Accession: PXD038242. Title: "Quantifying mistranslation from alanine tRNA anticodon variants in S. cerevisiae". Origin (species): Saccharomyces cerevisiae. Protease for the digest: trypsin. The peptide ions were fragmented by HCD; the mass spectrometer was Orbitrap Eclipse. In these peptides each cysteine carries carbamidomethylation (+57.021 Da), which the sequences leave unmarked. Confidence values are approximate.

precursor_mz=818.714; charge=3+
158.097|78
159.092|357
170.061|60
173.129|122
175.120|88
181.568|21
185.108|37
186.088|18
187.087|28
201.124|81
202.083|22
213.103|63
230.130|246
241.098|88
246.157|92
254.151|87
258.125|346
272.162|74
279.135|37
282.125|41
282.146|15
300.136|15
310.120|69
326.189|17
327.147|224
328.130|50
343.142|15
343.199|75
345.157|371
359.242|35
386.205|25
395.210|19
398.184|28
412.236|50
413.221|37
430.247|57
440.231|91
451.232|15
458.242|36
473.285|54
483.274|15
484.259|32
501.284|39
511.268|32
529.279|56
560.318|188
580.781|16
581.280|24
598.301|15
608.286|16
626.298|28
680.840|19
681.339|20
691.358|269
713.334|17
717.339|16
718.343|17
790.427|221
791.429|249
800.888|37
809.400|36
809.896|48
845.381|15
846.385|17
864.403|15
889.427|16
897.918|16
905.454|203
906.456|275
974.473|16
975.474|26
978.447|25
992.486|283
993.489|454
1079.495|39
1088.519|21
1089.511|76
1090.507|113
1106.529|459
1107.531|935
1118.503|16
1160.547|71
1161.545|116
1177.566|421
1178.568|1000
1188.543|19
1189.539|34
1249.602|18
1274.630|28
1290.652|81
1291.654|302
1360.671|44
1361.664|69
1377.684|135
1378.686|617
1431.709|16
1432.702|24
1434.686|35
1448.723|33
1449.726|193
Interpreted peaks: 159.092 = imm W; 175.120 = y1; 1079.495 = y8; 1434.686 = y11; 978.447 = y7; 1249.602 = y9; 717.339 = y5; 897.918 = y14^2+; 864.403 = y6; 343.142 = b3-H2O; 451.232 = y3
Putative IDs:
#1 SSWEK[Acetyl]SCIANK[Acetyl]TNFEHFER (doubtful, 35%)
Precursor neutral mass: 2453.120 Da